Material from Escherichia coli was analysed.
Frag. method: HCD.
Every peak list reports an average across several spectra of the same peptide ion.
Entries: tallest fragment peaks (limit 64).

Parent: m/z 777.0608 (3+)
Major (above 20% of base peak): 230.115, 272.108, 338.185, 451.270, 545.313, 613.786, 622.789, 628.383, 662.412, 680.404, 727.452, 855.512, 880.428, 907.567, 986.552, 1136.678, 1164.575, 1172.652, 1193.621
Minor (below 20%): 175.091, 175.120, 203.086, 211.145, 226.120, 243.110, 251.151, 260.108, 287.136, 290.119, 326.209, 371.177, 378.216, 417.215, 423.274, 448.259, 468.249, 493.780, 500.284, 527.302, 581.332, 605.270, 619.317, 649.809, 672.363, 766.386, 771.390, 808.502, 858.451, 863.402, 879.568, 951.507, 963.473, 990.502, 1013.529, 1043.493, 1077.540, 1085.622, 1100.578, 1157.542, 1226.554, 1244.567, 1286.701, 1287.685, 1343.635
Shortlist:
1. KLM(+15.99)TEFNYNSVMQVPRVEK | confident, 99%
Mods: oxidation on M3
Calculated mass: 2328.1606 Da
Cleavages seen: 10 of 18
Protein's organism: Escherichia coli
Peaks accounted for:
y5	628.383
y6	727.452
y7	855.512
y8	986.552
y8++	493.780
y9	1085.622
y10	1172.652
y11	1286.701
b5	619.317
b6	766.386
b7	880.428
b8	1043.493
b9	1157.542
b10	1244.567
b10++	622.789
b11	1343.635
b7-NH3	863.402
b10-H2O	1226.554
b10-H2O++	613.786
prec-NH3+++	771.390
y11 iso1	1287.685